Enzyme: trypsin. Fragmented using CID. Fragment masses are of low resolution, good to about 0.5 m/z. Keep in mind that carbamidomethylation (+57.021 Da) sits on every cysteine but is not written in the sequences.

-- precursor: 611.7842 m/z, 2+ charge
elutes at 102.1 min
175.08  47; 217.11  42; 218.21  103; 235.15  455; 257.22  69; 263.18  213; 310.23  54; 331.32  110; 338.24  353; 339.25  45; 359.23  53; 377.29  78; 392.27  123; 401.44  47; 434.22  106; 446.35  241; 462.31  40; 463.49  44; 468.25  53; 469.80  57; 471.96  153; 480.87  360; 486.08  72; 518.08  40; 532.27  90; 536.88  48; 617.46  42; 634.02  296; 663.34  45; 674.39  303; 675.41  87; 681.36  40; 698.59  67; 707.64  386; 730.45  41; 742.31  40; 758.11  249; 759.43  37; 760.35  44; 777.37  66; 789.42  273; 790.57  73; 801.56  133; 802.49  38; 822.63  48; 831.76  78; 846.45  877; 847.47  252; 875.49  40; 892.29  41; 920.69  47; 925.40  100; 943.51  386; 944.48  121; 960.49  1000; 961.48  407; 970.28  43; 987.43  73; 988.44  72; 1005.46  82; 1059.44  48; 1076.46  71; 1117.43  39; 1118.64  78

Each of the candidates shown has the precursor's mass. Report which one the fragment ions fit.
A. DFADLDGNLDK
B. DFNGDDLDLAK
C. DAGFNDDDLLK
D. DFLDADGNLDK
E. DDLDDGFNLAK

B
Matched b and y ion counts: 6 for A, 15 for B, 2 for C, 7 for D and 5 for E.

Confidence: confident, 99%
Peak assignments: 960.49: y9 | 846.45: y8 | 235.15: a2 | 961.48: y9 isotope | 943.51: y9-NH3 | 480.87: y9++ | 674.39: y6 | 789.42: y7 | 847.47: y8 isotope | 446.35: y4 | 263.18: b2 | 471.96: y9-H2O++ | 944.48: y9-NH3 isotope | 331.32: y3 | 434.22: b4 | 218.21: y2 | 532.27: b5-NH3 | 675.41: y6 isotope | 1005.46: b9 | 377.29: b3 | 790.57: y7 isotope | 987.43: b9-H2O | 1076.46: b10 | 777.37: b7 | 359.23: b3-H2O | 1059.44: b10-NH3 | 760.35: b7-NH3 | 892.29: b8 | 875.49: b8-NH3 | 759.43: b7-H2O